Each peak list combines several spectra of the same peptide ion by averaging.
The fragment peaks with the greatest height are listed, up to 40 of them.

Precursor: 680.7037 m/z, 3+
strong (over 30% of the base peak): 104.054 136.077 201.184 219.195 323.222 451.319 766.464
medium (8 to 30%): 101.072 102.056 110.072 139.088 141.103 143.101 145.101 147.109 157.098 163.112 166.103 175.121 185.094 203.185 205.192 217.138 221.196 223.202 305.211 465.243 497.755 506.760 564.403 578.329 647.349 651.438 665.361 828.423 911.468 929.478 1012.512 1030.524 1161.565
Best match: (itraq8)-C(cam)LSYTTMIDSIK(itraq8), confident, 99%
Molecular formula: C75[13C]14H150N20[15N]2O27S2; Calculated monoisotopic mass: 2039.0893 Da; Share of listed intensity explained: 53%; Backbone bonds with an ion: 11 of 11; From protein: Putative glutamate--cysteine ligase 2 (ybdK, P77213); Protein positions: 210-221; Order not fixed by the main ion series: none
Assigned peaks:
- 451.32: y1
- 136.08: imm Y
- 104.05: imm M
- 766.46: y4
- 665.36: b3
- 465.24: b1
- 1012.51: b6-H2O
- 305.21: intact tag
- 647.35: b3-H2O
- 651.44: y3
- 578.33: b2
- 1030.52: b6
- 564.40: y2
- 828.42: b4
- 911.47: b5-H2O
- 929.48: b5
- 1161.57: b7

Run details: The sample analysed here came from Escherichia coli. The technique used to fragment the peptides was HCD.